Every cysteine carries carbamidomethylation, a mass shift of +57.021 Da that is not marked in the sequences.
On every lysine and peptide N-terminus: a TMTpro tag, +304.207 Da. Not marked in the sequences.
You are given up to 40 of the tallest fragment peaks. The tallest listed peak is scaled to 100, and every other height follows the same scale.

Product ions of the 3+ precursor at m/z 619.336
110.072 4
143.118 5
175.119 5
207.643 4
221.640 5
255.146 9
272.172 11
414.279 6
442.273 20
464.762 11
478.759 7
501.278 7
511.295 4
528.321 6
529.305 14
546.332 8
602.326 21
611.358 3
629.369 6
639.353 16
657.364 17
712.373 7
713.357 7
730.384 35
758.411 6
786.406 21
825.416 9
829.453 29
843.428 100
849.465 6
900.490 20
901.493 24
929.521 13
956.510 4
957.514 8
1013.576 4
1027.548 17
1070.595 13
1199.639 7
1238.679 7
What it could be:
1. HSQEGIAVQTTQPR - 0.99
Mods: only the fixed ones
Chemical formula: C72[13C]7H131N23[15N]2O26
Theoretical neutral mass: 1854.9873 Da
Explained intensity: 82%
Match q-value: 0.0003
Protein: Protein FAM177A1 isoform X1 (FAM177A1, A0A9F2WC93)
Organism: Python bivittatus
Measured neutral mass: 1854.986 Da
Annotation:
b5+: 843.43
y6+: 730.38
y7+: 829.45
b4+: 786.41
y5+: 602.33
y8+: 900.49
b1+: 442.27
b7+: 1027.55
b3+: 657.36
b3-H2O+: 639.35
b2+: 529.31
y10+: 1070.60
y2+: 272.17
y2-NH3+: 255.15
b5-H2O+: 825.42
y11+: 1199.64
y6-NH3+: 713.36
b6++: 478.76
y4+: 501.28
y6-H2O+: 712.37
a3+: 629.37
a1+: 414.28
a4+: 758.41
y1+: 175.12
b1++: 221.64
y9+: 1013.58
b6+: 956.51
immonium H: 110.07
b2-H2O+: 511.30

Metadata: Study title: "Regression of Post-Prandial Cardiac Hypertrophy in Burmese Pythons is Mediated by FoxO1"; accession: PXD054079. The sample is from Python bivittatus. The sample: material: heart ventricle tissue; mixed: pooled feeding timepoints (TMT multiplex). Peptides were generated by digestion with trypsin. Acquired on Q Exactive HF-X. Note that fragments of known charge are reported as if singly charged.